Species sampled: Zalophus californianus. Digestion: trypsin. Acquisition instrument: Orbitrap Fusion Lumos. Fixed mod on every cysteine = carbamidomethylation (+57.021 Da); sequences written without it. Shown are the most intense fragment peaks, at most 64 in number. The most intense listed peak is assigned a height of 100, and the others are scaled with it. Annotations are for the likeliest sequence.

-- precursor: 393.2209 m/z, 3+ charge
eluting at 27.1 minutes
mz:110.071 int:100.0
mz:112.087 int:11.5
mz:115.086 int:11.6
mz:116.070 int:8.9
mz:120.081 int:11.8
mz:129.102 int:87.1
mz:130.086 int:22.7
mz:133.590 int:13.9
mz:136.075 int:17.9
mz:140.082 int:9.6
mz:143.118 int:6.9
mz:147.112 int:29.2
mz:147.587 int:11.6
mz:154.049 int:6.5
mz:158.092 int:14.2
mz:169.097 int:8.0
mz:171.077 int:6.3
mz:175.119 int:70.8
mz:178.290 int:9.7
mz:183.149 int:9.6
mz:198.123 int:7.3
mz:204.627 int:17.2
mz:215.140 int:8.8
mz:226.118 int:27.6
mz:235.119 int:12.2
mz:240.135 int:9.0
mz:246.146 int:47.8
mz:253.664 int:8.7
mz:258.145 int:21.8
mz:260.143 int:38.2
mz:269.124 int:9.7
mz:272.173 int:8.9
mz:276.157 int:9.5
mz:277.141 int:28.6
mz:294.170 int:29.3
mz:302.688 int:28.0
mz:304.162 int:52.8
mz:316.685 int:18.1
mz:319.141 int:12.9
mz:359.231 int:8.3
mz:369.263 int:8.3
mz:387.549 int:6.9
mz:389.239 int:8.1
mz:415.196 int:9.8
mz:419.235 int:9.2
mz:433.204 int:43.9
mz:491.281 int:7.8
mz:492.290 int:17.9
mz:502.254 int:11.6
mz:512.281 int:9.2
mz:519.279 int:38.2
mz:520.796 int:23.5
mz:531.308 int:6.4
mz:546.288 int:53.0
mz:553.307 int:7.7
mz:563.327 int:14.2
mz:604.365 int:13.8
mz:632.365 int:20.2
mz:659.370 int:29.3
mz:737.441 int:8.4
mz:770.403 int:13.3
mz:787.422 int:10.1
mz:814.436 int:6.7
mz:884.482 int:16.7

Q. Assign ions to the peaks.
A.
* 175.119 = y1 +R
* 304.162 = y2 +E
* 433.204 = y3 +E
* 546.288 = y4 +L
* 659.370 = y5 +L
* 884.482 = y7 +PQ
* 520.796 = y8++ +R
* 294.170 = b2 +HR
* 147.587 = b2++
* 519.279 = b4 +PQ
* 260.143 = b4++
* 632.365 = b5 +L
* 316.685 = b5++
* 158.092 = y1-NH3
* 415.196 = y3-H2O
* 770.403 = y6-NH3
* 512.281 = y8-NH3++
* 276.157 = b2-H2O
* 277.141 = b2-NH3
* 502.254 = b4-NH3
* 491.281 = a4
* 604.365 = a5
* 198.123 = internal-PQ-CO
* 226.118 = internal-PQ
* 110.071 = H immonium
* 112.087 = R-NH3 immonium

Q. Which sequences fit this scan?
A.
1. HRPQLLEER [0.99]

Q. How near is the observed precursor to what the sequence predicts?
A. The deviation from the calculated m/z of 393.2194 is +3.8 ppm.

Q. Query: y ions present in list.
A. y1, y2, y3, y4, y5, y7 and y8.

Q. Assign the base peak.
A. m/z 110.071: H immonium, the immonium ion of histidine.

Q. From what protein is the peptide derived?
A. Glutamine--tRNA ligase (QARS1, A0A6J2CE04), residues 133 to 141.